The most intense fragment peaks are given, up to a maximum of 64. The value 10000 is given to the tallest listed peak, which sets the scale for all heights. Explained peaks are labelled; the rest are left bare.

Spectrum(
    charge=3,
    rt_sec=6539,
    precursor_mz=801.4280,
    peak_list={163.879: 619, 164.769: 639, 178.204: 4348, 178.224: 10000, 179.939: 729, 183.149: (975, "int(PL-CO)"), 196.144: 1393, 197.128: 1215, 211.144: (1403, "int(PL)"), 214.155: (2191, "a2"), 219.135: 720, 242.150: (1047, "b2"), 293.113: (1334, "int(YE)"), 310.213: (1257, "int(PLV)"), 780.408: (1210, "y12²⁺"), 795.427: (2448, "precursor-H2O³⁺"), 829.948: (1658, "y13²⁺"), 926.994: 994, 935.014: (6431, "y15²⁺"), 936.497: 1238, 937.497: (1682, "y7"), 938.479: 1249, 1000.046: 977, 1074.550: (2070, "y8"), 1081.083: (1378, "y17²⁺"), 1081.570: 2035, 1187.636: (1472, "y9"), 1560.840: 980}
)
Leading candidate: QLYEPLVMQLIHWFTNNKK
Probability correct: 0.90
Modified residues: none
Calculated mass: 2401.2617 Da
Error: +0.2 ppm
Explained intensity: 49%
Bonds covered: 7 of 18
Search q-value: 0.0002
Protein match: DNA-dependent protein kinase catalytic subunit (PRKDC, P78527)
Measured neutral mass: 2401.262 Da
Order not shown by the fragments: Q1-L2, Y3-E4, P5-L6, M8-L10, W13-K19

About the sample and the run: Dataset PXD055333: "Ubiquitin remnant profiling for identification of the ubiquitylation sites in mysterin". Sample species: Homo sapiens. Digestion of the proteins employed trypsin. Acquisition details: instrument Orbitrap Fusion Lumos, fragmentation HCD.